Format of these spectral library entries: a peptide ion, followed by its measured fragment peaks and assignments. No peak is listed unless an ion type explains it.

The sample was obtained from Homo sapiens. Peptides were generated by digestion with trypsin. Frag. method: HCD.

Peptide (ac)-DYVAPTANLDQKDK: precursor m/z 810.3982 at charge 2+
> 262.137|0.029 (y2)
> 263.139|0.033 (int. YV)
> 293.112|0.510 (a2)
> 303.097|0.058 (b2-H2O)
> 321.107|0.830 (b2)
> 392.180|0.088 (a3)
> 402.160|0.070 (b3-H2O)
> 420.174|0.425 (b3)
> 491.215|0.076 (b4)
> 518.292|0.076 (y4)
> 565.293|0.291 (y10²⁺)
> 600.813|0.217 (y11²⁺)
> 801.384|0.031 (p-H2O²⁺)
> 860.447|0.072 (y7)
> 931.479|0.079 (y8)
> 1032.526|0.055 (y9)
> 1112.554|0.053 (y10-NH3)
> 1129.579|1.000 (y10)
> 1200.616|0.549 (y11)
> 1299.693|0.117 (y12)
Estimated confidence: 99%

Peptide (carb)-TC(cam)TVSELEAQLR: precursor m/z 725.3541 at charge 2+
> 287.080|0.087 (b2-H2O)
> 288.202|0.074 (y2)
> 305.091|0.036 (b2)
> 388.128|0.283 (b3-H2O)
> 399.232|0.028 (y3-NH3)
> 406.138|0.090 (b3)
> 416.260|0.080 (y3)
> 487.195|0.266 (b4-H2O)
> 487.297|0.184 (y4)
> 505.207|0.067 (b4)
> 564.305|0.032 (y10-H2O²⁺)
> 574.229|0.026 (b5-H2O)
> 616.340|0.207 (y5)
> 729.425|0.215 (y6)
> 858.463|0.160 (y7)
> 927.488|0.039 (y8-H2O)
> 945.498|1.000 (y8)
> 1044.567|0.200 (y9)
> 1145.614|0.157 (y10)
Estimated confidence: 99%

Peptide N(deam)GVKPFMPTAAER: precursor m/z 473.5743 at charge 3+
> 171.112|0.046 (int. PT-CO)
> 175.119|0.063 (y1)
> 181.097|0.022 (int. PT-H2O)
> 199.107|0.037 (int. PT)
> 245.128|0.108 (int. PF)
> 272.123|0.043 (b3)
> 373.224|0.147 (int. KPF)
> 375.199|0.096 (y3)
> 376.166|0.027 (int. PFM)
> 446.235|0.281 (y4)
> 504.266|0.161 (int. KPFM)
> 547.284|0.220 (y5)
> 626.326|0.517 (b6-H2O)
> 644.338|1.000 (b6)
> 757.363|0.041 (b7-H2O)
> 775.381|0.186 (b7)
Estimated confidence: 99%